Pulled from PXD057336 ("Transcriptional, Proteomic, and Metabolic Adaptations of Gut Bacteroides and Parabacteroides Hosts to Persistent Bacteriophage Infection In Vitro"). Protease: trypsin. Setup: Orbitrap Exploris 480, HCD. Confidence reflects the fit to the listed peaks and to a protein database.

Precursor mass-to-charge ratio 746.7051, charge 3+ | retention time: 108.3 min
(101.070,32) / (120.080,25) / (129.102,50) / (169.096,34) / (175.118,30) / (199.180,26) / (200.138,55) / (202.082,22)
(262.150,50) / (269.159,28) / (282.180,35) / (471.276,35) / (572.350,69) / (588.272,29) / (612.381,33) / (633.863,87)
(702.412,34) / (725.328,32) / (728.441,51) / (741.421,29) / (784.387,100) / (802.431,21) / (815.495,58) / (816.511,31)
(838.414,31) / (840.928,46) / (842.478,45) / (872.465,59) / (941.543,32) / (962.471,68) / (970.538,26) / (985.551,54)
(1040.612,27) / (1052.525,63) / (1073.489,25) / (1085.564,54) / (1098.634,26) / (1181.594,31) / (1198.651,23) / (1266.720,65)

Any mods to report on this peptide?
No reportable modification.

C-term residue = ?
Arginine [R].

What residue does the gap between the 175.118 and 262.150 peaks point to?
That is a gap of 87.032, so it matches serine (S) (residue mass 87.032).

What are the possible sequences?
GGSIDQISEAVETILHNPDSR - confident

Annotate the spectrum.
175.12 [y1 +R] | 262.15 [y2 +S] | 588.27 [y5 +NPD] | 725.33 [y6 +H] | 838.41 [y7 +L] | 1181.59 [y10 +ETI] | 784.39 [y14++] | 840.93 [y15++ +I] | 962.47 [y17++ +DQ] | 202.08 [b3 +GGS] | 101.07 [imm. Q]
Likely interfering peptide: ILKVDPFQVLDQNGVGQLVR [z=3] - 572.35 [y5] | 728.44 [y7] | 842.48 [y8] | 941.54 [b8] | 970.54 [y9] | 1040.61 [b9] | 1085.56 [y10] | 1198.65 [y11]